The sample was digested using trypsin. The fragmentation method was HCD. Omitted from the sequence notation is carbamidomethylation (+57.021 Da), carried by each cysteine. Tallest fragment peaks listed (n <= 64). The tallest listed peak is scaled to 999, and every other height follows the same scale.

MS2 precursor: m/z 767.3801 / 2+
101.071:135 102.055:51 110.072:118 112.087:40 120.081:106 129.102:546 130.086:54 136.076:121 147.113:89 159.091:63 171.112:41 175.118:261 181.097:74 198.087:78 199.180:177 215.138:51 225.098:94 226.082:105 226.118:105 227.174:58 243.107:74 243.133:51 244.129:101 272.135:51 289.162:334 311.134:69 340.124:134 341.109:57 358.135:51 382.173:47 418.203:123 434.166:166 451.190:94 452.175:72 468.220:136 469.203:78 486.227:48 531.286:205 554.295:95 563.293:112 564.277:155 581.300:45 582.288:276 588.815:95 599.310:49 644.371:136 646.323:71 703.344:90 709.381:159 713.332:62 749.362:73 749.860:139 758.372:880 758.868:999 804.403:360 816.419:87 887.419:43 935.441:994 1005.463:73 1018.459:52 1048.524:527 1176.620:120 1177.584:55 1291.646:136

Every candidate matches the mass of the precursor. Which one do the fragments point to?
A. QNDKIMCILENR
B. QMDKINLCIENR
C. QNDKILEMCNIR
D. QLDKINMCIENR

A fits best. Match counts for b and y ions: 18 for A, 6 for B, 13 for C and 6 for D.

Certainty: almost certain
Fragment matches: 758.868: parent-NH3++, 935.441: y7, 758.372: parent-H2O++, 1048.524: y8, 804.403: y6, 289.162: y2, 582.288: b5-NH3, 175.118: y1, 531.286: y4, 199.180: int IL-CO, 1291.646: y10, 644.371: y5, 468.220: y7++, 101.071: a1, 340.124: b3-H2O, 418.203: y3, 1176.620: y9, 226.082: b2-NH3, 244.129: int DK, 588.815: y9++, 225.098: b2-H2O, 703.344: y11++, 469.203: b4-NH3, 243.107: b2, 646.323: y10++, 713.332: b6-NH3, 227.174: int IL, 341.109: b3-NH3, 102.055: imm E, 215.138: int LE-CO, 358.135: b3, 243.133: int LE, 272.135: y2-NH3, 599.310: b5, 486.227: b4, 581.300: b5-H2O, 112.087: imm R-NH3